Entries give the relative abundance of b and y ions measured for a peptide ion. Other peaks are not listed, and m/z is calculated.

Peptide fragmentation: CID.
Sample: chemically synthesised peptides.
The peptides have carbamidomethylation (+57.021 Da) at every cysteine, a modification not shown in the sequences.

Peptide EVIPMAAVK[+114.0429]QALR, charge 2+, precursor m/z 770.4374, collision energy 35
```text
(229.1183 2) b2
(288.2030 2) y2
(342.2024 2) b3
(359.2401 2) y3
(485.7932 1) y8++
(487.2987 5) y4
(591.3210 2) b10++
(599.8399 100) y10++
(641.3327 3) b6
(656.3819 15) y11++
(705.9161 2) y12++
(712.3698 4) b7
(729.4366 9) y5
(811.4382 2) b8
(828.5050 6) y6
(899.5421 9) y7
(970.5792 6) y8
(1053.5762 1) b9
(1101.6198 1) y9
(1198.6725 19) y10
(1252.6719 1) b11
(1365.7559 2) b12
```

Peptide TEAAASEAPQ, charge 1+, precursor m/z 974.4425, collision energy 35
```text
(315.1663 2) y3
(444.2089 3) y4
(531.2409 6) y5
(602.2780 4) y6
(660.2835 13) b7
(673.3151 2) y7
(731.3206 100) b8
(744.3522 2) y8
(828.3734 8) b9
```

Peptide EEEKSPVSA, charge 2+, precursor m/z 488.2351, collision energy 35
```text
(177.0870 100) y2
(258.6187 4) b4++
(259.0925 4) b2
(276.1554 2) y3
(350.6610 4) b6++
(359.1925 2) y7++
(373.2082 30) y4
(388.1351 2) b3
(400.1953 4) b7++
(423.7138 4) y8++
(443.7113 64) b8++
(460.2402 43) y5
(516.2300 8) b4
(588.3351 13) y6
(603.2620 17) b5
(717.3777 13) y7
(799.3832 70) b7
(886.4153 6) b8
```

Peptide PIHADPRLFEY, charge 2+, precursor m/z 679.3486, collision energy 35
```text
(348.2030 5) b3
(419.2401 3) b4
(524.2903 1) b9++
(534.2671 45) b5
(571.2762 2) y4
(574.2802 100) y9++
(588.8116 30) b10++
(631.3198 2) b6
(824.4301 94) y6
(939.4570 5) y7
(1010.4942 7) y8
(1047.5735 1) b9
(1147.5531 4) y9
(1176.6160 3) b10
```

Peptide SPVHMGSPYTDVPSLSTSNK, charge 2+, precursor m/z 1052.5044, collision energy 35
```text
(348.1878 1) y3
(421.2194 5) b4
(449.2354 4) y4
(524.2695 2) y10++
(536.2675 12) y5
(552.2599 14) b5
(609.2814 6) b6
(649.3515 5) y6
(696.3134 25) b7
(736.3835 4) y7
(828.3903 1) b16++
(833.4363 100) y8
(842.3984 2) y16++
(878.9142 1) b17++
(910.9278 100) y17++
(932.5048 48) y9
(956.4294 13) b9
(960.4620 14) y18++
(979.4517 3) b19++
(1008.9884 12) y19++
(1057.4772 1) b10
(1148.5793 13) y11
(1172.5040 48) b11
(1271.5725 98) b12
(1311.6427 4) y12
(1368.6252 3) b13
(1408.6954 84) y13
(1455.6573 4) b14
(1495.7275 19) y14
(1552.7489 56) y15
(1568.7413 19) b15
(1655.7734 6) b16
(1683.7894 28) y16
(1756.8210 3) b17
(1820.8484 6) y17
(1843.8531 3) b18
```

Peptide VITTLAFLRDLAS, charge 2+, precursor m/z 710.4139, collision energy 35
```text
(405.1980 2) y4
(508.3186 3) b9++
(528.3392 4) b5
(561.2991 10) y5
(565.8320 20) b10++
(599.3763 6) b6
(604.3377 3) y11++
(622.3741 46) b11++
(657.8926 100) b12++
(660.8797 2) y12++
(674.3832 7) y6
(746.4447 3) b7
(821.4516 8) y7
(859.5287 6) b8
(892.4887 9) y8
(1015.6299 11) b9
(1106.6205 1) y10
(1130.6569 22) b10
(1207.6681 2) y11
(1243.7408 14) b11
```

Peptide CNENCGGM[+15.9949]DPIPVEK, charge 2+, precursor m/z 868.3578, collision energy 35
```text
(275.0808 2) b2
(276.1554 5) y2
(375.2238 2) y3
(404.1234 4) b3
(472.2766 100) y4
(501.2522 2) y9++
(518.1664 4) b4
(585.3607 1) y5
(666.7997 3) y12++
(678.1970 5) b5
(682.4134 32) y6
(731.3210 2) y13++
(735.2185 2) b6
(788.3425 2) y14++
(792.2399 2) b7
(797.4404 13) y7
(939.2753 5) b8
(944.4758 4) y8
(1001.4972 7) y9
(1054.3022 24) b9
(1058.5187 20) y10
(1218.5493 13) y11
(1264.4391 68) b11
(1332.5923 11) y12
(1460.5603 11) b13
(1461.6349 8) y13
(1589.6029 7) b14
```

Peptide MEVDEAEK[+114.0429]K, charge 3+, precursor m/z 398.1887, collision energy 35
```text
(147.1128 1) y1
(259.6503 2) y3++
(261.0904 54) b2
(295.1689 6) y4++
(359.6901 5) y5++
(360.1588 65) b3
(389.2507 25) y2
(417.2036 10) y6++
(466.7378 100) y7++
(475.1857 16) b4
(518.2933 18) y3
(523.7266 2) b8++
(531.2591 74) y8++
(589.3304 13) y4
(604.2283 12) b5
(675.2654 1) b6
(718.3730 8) y5
(804.3080 2) b7
(833.4000 6) y6
```